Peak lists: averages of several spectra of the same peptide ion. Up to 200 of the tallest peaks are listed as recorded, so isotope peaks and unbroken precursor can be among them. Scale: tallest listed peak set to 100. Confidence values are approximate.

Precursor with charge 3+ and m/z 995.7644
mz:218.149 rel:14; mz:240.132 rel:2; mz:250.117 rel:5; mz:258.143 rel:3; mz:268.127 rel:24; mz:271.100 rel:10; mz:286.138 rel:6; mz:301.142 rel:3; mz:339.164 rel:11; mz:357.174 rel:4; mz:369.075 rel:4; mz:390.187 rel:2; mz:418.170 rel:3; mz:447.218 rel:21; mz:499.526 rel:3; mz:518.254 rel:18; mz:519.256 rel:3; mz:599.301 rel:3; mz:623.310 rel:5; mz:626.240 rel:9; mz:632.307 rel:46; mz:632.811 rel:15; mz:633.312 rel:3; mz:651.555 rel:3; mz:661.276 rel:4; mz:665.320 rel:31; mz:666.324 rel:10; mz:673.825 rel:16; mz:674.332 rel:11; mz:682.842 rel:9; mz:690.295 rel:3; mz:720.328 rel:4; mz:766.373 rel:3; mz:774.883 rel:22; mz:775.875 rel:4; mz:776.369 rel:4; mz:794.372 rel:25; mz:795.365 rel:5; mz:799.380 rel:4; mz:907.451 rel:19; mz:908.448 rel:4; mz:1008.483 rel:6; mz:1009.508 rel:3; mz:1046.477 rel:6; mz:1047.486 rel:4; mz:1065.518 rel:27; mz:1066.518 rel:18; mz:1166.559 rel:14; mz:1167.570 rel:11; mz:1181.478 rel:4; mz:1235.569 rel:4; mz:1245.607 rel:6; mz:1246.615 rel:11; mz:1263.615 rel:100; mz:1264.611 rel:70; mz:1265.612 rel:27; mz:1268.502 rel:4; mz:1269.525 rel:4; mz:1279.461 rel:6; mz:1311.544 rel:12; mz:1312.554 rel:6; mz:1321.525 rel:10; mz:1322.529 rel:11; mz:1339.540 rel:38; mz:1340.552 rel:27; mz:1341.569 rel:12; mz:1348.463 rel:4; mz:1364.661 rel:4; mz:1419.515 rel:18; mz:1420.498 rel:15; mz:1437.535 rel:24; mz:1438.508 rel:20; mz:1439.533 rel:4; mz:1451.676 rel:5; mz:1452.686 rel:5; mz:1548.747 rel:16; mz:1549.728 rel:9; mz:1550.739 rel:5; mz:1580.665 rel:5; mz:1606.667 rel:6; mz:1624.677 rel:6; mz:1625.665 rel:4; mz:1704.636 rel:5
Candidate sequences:
* S(ph)NSFSDEREFSAPSTPTGTLEFAGGDAK (55%)
* SNS(ph)FSDEREFSAPSTPTGTLEFAGGDAK (40%)
Too few site-determining ions to place the modification firmly.
Assigned peaks (top candidate): 218.149 [y2] | 268.127 [int PST-H2O] | 271.100 [b3-H3PO4] | 286.138 [int PST] | 357.174 [int APST] | 369.075 [b3] | 390.187 [y4] | 418.170 [b4-H3PO4] | 447.218 [y5] | 518.254 [y6] | 519.256 [y6 13C] | 599.301 [int PTGTLE] | 623.310 [y13-H2O^2] | 632.307 [y13^2] | 632.811 [y13^2 13C] | 633.312 [y13^2 13C2] | 665.320 [y7] | 666.324 [y7 13C] | 673.825 [y14-H2O^2] | 674.332 [y14-H2O^2 13C] | 682.842 [y14^2] | 766.373 [y16-NH3^2] | 774.883 [y16^2] | 794.372 [y8] | 795.365 [y8 13C] | 907.451 [y9] | 908.448 [y9 13C] | 1008.483 [y10] | 1065.518 [y11] | 1066.518 [y11 13C] | 1166.559 [y12] | 1167.570 [y12 13C] | 1181.478 [b10-H3PO4] | 1235.569 [y24^2] | 1245.607 [y13-H2O] | 1246.615 [y13-NH3] | 1263.615 [y13] | 1264.611 [y13 13C] | 1265.612 [y13 13C2] | 1268.502 [b11-H3PO4] | 1269.525 [b11-H3PO4 13C] | 1279.461 [b10] | 1339.540 [b12-H3PO4] | 1340.552 [b12-H3PO4 13C] | 1341.569 [b12-H3PO4 13C2] | 1348.463 [b11-H2O] | 1364.661 [y14] | 1419.515 [b12-H2O] | 1420.498 [b12-NH3] | 1437.535 [b12] | 1451.676 [y15] | 1452.686 [y15 13C] | 1548.747 [y16] | 1549.728 [y16 13C] | 1550.739 [y16 13C2] | 1624.677 [b15-H3PO4] | 1625.665 [b15-H3PO4 13C] | 1704.636 [b15-H2O]

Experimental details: The biological material was derived from Mus musculus. MS2 fragmentation method: HCD.